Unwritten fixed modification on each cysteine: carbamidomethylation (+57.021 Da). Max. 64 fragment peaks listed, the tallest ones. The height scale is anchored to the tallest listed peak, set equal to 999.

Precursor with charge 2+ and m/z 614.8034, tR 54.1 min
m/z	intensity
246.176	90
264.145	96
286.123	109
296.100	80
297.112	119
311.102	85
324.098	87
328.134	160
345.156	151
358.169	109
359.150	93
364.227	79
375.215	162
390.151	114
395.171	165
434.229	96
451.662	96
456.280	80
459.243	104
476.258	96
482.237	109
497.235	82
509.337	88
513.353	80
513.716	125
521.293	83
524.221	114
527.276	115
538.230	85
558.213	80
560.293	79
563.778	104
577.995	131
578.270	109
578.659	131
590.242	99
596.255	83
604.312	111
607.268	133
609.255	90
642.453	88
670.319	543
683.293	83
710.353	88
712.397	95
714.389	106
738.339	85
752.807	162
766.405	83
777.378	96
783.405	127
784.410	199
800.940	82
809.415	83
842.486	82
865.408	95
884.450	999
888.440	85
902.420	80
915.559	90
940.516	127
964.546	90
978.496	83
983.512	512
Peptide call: NMVTLTCYVK (99%)
Modifications: only the fixed ones | Monoisotopic mass: 1227.5992 Da | Error: -5.6 ppm | Protein match: Ig-like domain-containing protein (A0A8C9Z2A6) | Residues: 455-464 | Precursor neutral mass: 1227.592 Da | Order not fixed by the main ion series: N1-M2, T6-Y8, V9-K10
Ions assigned: 884.450: y7, 670.319: y5, 983.512: y8, 328.134: b3-NH3, 345.156: b3, 783.405: y6, 246.176: y2, 538.230: LTCY internal

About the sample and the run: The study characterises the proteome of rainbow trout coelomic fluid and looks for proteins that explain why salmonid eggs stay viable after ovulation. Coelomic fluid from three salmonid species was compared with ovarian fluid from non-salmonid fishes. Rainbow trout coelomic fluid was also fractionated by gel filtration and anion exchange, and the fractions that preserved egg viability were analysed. Proteins were cut into peptides with trypsin. The data come from timsTOF Pro.